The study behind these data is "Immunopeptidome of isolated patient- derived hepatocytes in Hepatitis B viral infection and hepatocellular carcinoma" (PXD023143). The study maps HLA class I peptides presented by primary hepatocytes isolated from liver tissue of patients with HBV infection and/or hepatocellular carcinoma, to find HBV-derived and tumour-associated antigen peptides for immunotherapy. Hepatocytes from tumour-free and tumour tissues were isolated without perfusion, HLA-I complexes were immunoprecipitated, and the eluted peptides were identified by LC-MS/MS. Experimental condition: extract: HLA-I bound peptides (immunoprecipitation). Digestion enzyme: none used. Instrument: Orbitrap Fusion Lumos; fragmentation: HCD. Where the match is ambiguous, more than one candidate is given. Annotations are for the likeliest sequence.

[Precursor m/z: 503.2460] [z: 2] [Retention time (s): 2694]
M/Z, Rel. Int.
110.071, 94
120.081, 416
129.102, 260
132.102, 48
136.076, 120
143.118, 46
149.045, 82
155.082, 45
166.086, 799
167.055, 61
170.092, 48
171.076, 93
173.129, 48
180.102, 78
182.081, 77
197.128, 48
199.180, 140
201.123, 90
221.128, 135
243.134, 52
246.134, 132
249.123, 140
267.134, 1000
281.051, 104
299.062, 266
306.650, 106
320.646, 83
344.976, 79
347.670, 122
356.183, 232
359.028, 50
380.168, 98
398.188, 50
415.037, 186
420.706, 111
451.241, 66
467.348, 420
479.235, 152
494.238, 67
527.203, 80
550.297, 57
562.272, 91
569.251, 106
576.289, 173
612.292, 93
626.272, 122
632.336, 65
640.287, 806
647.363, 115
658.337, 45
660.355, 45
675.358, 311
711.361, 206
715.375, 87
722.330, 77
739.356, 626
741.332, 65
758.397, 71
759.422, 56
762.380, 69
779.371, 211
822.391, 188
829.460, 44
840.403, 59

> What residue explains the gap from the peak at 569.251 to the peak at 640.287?
The spacing comes out at 71.036. That corresponds to alanine (A), residue mass 71.037.

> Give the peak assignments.
| m/z | ion |
|---|---|
| 166.086 | y1 +F |
| 267.134 | y2 +T |
| 398.188 | b3 +IM[Oxidation]H |
| 569.251 | b5 +GN |
| 640.287 | b6 +A |
| 320.646 | b6^2 |
| 739.356 | b7 +V |
| 840.403 | b8 +T |
| 420.706 | b8^2 |
| 249.123 | y2-H2O |
| 197.128 | b2-CH4SO |
| 576.289 | b6-CH4SO |
| 675.358 | b7-CH4SO |
| 722.330 | b7-NH3 |
| 822.391 | b8-H2O |
| 612.292 | a6 |
| 711.361 | a7 |
| 494.238 | p-H2O^2 |
| 173.129 | internal-VT-CO |
| 201.123 | internal-VT |
| 380.168 | internal-HGNA |
| 110.071 | imm. H |
| 120.081 | imm. F |

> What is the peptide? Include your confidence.
IM[Oxidation]HGNAVTF, confident, 99%